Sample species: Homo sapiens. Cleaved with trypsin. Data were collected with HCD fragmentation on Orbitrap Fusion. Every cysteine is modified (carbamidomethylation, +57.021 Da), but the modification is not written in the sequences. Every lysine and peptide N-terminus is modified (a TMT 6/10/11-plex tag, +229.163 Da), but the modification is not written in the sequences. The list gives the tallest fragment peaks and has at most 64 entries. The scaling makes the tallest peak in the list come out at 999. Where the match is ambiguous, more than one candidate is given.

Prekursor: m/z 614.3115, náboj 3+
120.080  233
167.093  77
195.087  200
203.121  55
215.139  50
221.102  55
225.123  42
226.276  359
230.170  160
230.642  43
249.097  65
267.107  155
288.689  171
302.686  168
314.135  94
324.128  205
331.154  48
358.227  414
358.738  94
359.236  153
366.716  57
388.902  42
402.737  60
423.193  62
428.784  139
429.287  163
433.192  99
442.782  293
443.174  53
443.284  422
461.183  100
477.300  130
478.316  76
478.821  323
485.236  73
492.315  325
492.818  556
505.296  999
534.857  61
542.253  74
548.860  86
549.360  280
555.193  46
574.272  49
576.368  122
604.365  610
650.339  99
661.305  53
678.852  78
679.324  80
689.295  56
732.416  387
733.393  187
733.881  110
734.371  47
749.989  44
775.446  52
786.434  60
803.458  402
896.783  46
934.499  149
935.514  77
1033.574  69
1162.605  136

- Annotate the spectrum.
  y4 at 485.24, y5 +G at 542.25, y6 +H at 679.32, b1 +Q at 358.23, b2 +F at 505.30, b3 +V at 604.37, b4 +Q at 732.42, b5 +A at 803.46, b6 +M at 934.50, b7 +V at 1033.57, b8 +E at 1162.61, b9²⁺ +H at 650.34, b10²⁺ +G at 678.85, y6-H2O at 661.31, y6-H2O²⁺ at 331.15, b5-NH3 at 786.43, a2 at 477.30, a3 at 576.37, int HG-CO at 167.09, int HG at 195.09, int EH-H2O at 249.10, int EH at 267.11, int EHG at 324.13, imm. F at 120.08, cleaved tag at 230.17

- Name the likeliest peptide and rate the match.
  QFVQAMVEHGHELS
Match confidence: high, 99%

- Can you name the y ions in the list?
  y4, y5 and y6.

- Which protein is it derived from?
  Phospholipase ABHD3 (ABHD3, Q8WU67), residues 396 to 409.